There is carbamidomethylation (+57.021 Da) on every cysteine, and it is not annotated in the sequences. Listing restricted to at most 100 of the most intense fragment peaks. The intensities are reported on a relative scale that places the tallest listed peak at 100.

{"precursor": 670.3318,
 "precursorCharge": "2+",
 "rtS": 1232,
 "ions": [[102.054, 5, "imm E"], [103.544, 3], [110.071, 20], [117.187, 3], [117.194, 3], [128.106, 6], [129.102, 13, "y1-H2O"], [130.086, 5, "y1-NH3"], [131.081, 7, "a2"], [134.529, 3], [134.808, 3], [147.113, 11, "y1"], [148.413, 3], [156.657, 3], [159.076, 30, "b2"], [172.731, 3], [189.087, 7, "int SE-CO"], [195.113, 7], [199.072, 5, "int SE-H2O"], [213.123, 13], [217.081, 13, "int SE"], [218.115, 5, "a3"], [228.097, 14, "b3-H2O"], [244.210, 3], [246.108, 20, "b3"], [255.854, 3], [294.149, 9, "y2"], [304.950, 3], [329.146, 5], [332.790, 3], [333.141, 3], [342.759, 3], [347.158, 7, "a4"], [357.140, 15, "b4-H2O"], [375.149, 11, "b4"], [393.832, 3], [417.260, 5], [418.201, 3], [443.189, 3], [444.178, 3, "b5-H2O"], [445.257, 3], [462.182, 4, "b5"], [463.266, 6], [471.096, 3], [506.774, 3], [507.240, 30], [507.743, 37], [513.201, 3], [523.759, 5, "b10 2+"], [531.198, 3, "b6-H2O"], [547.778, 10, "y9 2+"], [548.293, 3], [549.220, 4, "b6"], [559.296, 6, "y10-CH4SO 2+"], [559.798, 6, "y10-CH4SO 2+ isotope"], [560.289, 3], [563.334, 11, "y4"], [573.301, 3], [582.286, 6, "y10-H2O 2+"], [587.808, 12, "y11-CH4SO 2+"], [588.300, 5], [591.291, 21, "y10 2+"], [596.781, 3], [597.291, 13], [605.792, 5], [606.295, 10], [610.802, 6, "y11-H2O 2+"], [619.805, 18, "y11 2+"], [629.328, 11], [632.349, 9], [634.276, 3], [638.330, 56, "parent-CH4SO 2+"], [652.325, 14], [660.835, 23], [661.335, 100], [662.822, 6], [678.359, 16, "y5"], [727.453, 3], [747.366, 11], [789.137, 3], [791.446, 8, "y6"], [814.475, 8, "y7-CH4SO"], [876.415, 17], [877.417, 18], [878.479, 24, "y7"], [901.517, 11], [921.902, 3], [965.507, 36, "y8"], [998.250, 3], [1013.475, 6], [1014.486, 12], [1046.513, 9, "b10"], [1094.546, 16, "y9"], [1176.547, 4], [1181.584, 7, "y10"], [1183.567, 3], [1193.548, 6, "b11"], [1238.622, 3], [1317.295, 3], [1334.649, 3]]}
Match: TGSESSIDRLM[Oxidation]K 99%
Modifications: oxidation on M11
Monoisotopic mass: 1338.6449 Da
Precursor error: +3.1 ppm
Explained intensity: 49%
Source protein: Coatomer subunit gamma-1 (COPG1, Q9Y678)
Residues: 351-362
Precursor neutral mass: 1338.649 Da

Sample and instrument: Sample origin: Homo sapiens. Cleaved with trypsin. Ions fragmented via HCD.